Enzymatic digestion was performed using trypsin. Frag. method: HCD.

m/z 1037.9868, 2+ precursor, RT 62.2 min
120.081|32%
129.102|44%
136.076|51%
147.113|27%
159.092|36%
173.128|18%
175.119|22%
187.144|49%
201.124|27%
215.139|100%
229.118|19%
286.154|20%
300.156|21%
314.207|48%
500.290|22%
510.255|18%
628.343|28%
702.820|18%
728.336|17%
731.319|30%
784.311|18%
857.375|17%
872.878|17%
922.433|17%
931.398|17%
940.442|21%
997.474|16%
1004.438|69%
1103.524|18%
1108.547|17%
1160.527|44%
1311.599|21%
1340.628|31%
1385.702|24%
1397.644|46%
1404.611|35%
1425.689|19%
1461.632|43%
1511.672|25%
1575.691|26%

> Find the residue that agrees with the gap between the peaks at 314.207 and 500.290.
A gap of 186.083 fits tryptophan (W), residue mass 186.079.

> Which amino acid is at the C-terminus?
Lysine (K).

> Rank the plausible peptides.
{"TIVWNGPM(ox)GVFEM(ox)ASFEK": "firm, 99%"}

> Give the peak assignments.
120.081 [F immonium]; 129.102 [y1-H2O]; 147.113 [y1]; 159.092 [W immonium]; 187.144 [a2]; 215.139 [b2]; 286.154 [int VW]; 314.207 [b3]; 500.290 [b4]; 510.255 [y4]; 702.820 [y12++]; 728.336 [y6]; 731.319 [y13++]; 857.375 [y7]; 872.878 [y15-NH3++]; 940.442 [y8-CH4SO]; 1004.438 [y8]; 1103.524 [y9]; 1160.527 [y10]; 1397.644 [y13-CH4SO]; 1404.611 [y12]; 1461.632 [y13]; 1575.691 [y14]

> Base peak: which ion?
m/z 215.139: b2, the first 2 residues (TI), charge 1+.